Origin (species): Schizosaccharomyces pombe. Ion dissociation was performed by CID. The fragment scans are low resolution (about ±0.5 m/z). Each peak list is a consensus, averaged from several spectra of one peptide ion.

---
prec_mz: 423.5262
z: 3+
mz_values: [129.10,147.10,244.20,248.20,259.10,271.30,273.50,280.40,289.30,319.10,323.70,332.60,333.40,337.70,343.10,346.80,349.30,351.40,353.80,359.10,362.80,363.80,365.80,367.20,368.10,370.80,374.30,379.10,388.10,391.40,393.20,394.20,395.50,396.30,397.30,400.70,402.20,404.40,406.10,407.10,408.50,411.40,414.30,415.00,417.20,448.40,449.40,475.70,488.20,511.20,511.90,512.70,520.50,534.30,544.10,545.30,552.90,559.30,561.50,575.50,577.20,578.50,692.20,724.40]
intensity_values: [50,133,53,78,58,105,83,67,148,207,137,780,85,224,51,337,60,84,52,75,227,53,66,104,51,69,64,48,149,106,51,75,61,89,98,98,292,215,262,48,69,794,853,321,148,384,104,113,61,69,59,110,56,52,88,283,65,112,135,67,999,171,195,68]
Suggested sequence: DKDEGFEEATK
Match confidence: confident, 99%
Other possibilities: none
Calculated monoisotopic mass: 1267.5568 Da; Share of listed intensity explained: 49%; Backbone bonds with an ion: 9 of 10; Species: Schizosaccharomyces pombe
Matched peaks:
y1-H2O	129.10
y1	147.10
b2	244.20
y2	248.20
b5(2+)	273.50
y5(2+)	289.30
y3	319.10
b6-H2O(2+)	337.70
b6(2+)	346.80
b3	359.10
y6(2+)	362.80
y7(2+)	391.40
b7-H2O(2+)	402.20
b7(2+)	411.40
y4	448.40
y4 isotope	449.40
b8(2+)	475.70
b4	488.20
b9(2+)	511.20
b5	545.30
y5 or y10(2+)	577.20
b6	692.20
y6	724.40